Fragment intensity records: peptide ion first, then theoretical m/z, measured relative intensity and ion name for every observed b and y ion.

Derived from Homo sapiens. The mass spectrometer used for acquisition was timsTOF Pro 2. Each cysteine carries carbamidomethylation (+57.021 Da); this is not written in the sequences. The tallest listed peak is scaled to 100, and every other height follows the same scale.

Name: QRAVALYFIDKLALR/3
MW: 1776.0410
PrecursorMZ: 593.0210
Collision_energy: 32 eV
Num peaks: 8
356.204 30 b3
472.324 63 y4
526.310 46 b5
600.419 26 y5
639.394 30 b6
715.446 100 y6
802.457 39 b7
975.599 36 y8

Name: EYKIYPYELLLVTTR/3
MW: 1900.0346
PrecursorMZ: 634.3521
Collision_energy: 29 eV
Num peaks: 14
276.167 12 y2
293.113 43 b2
377.214 26 y3
476.283 74 y4
534.292 11 b4
543.761 50 b8^2
589.367 100 y5
697.356 13 b5
702.451 57 y6
815.535 71 y7
944.578 26 y8
1086.514 14 b8
1199.598 26 b9
1312.682 36 b10

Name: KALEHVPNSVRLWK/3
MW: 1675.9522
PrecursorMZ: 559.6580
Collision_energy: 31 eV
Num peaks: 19
200.139 59 b2
290.166 57 b5^2
313.223 37 b3
442.266 64 b4
445.248 23 b8^2
500.290 100 y8^2
538.298 25 b10^2
549.825 51 y9^2
579.325 67 b5
602.377 11 y4
678.393 62 b6
701.446 45 y5
739.417 24 y12^2
775.446 62 b7
788.478 40 y6
902.521 86 y7
999.573 89 y8
1098.642 11 y9
1364.743 31 y11

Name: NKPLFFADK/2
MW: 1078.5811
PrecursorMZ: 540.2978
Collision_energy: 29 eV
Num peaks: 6
262.140 38 y2
333.177 53 y3
480.245 100 y4
627.314 7 y5
740.398 42 y6
837.451 46 y7

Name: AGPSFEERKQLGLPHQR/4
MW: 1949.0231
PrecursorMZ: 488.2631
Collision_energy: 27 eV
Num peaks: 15
269.148 83 y4^2
303.178 60 y2
440.236 38 y3
537.289 100 y4
538.820 22 y9^2
616.870 23 y10^2
681.392 53 y11^2
707.378 45 b13^2
707.395 37 y6
745.913 58 y12^2
819.447 58 y13^2
820.479 23 y7
824.434 54 b15^2
862.963 87 y14^2
948.537 12 y8

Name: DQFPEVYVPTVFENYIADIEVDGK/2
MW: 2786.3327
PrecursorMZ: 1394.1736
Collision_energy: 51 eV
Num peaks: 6
319.161 43 y3
716.325 100 b6
846.420 69 y8
978.457 20 b8
1176.557 55 b10
1365.653 43 y12